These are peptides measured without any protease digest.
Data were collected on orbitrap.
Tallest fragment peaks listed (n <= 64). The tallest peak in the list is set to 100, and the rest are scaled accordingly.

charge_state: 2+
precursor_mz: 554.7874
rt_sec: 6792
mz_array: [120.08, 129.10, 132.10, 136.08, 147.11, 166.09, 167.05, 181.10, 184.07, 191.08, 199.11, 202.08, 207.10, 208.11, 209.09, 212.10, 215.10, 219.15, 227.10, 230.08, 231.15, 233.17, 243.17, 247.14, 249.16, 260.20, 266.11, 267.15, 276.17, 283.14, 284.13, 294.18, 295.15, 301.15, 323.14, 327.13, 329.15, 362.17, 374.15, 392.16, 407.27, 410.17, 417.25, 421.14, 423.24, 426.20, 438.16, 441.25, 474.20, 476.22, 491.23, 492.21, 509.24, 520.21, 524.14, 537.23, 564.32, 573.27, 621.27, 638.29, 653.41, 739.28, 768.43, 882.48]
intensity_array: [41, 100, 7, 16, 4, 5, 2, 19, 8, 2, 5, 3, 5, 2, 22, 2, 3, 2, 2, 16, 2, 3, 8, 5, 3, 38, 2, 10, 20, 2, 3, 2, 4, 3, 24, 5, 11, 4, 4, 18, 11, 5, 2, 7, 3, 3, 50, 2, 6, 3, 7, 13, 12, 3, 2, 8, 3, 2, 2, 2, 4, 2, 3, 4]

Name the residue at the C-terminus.
It is leucine or isoleucine (L/I).

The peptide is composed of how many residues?
Length: 9 residues.

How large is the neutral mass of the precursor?
The expression (m/z − 1.00728) × 2 evaluates to 1107.560 Da.

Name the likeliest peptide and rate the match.
EPNDVFFKL
Reliability: 99%

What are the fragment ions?
* 132.10 = y1
* 260.20 = y2
* 407.27 = y3
* 653.41 = y5
* 768.43 = y6
* 882.48 = y7
* 227.10 = b2
* 243.17 = y2-NH3
* 209.09 = b2-H2O
* 323.14 = b3-H2O
* 438.16 = b4-H2O
* 537.23 = b5-H2O
* 199.11 = a2
* 327.13 = PND internal
* 329.15 = NDV internal
* 362.17 = DVF internal
* 423.24 = FFK internal
* 426.20 = PNDV internal
* 476.22 = NDVF internal
* 573.27 = PNDVF internal
* 120.08 = immonium F

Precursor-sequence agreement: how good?
Theory gives m/z 554.7873; the error is then +0.2 ppm.